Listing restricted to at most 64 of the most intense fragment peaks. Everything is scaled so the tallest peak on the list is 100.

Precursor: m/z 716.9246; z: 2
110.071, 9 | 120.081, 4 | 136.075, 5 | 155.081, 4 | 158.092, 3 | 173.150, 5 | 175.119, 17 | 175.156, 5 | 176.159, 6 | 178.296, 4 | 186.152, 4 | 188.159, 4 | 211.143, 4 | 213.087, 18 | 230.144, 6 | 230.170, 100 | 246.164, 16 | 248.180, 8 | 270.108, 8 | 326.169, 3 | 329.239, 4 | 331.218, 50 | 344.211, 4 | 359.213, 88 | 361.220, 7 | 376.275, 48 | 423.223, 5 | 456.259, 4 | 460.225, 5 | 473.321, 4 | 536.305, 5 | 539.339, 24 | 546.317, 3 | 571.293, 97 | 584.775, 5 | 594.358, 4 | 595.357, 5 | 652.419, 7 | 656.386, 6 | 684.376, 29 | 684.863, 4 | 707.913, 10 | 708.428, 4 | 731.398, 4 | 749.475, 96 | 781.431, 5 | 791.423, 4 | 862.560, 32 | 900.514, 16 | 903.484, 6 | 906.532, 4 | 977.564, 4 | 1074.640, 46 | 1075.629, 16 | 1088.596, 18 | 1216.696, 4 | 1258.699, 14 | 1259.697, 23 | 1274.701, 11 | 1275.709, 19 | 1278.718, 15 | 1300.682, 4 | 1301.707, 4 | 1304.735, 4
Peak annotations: 376.275 (y1 +K(+229.16)); 539.339 (y2 +Y); 652.419 (y3 +L); 749.475 (y4 +P); 862.560 (y5 +I); 1074.640 (y7 +PD); 359.213 (b1 +(+229.16)-E); 571.293 (b3 +PD); 684.376 (b4 +I); 781.431 (b5 +P); 331.218 (a1); 211.143 (int(IP)); 213.087 (int(PD)); 326.169 (int(PDI)); 423.223 (int(PDIP)); 536.305 (int(PDIPL)); 136.075 (Imm-Y); 230.170 (intact tag)
Interpretation: (+229.16)-EPDIPLYK(+229.16) [99%]
Calculated mass: 1431.8379 Da
Precursor error: -2.3 ppm
Explained intensity: 66%
Backbone bonds with an ion: 6 of 7
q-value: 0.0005
Residues the ladder does not order: P2-D3

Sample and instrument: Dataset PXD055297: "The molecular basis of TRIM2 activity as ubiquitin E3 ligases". Species in the dataset: Homo sapiens and Mus musculus. The sample: method: TMT isobaric labelling, high pH reversed-phase fractionation, nanoLC-MS/MS DDA; fraction: fraction 11. Digestion protease: trypsin. Fragmentation method: HCD.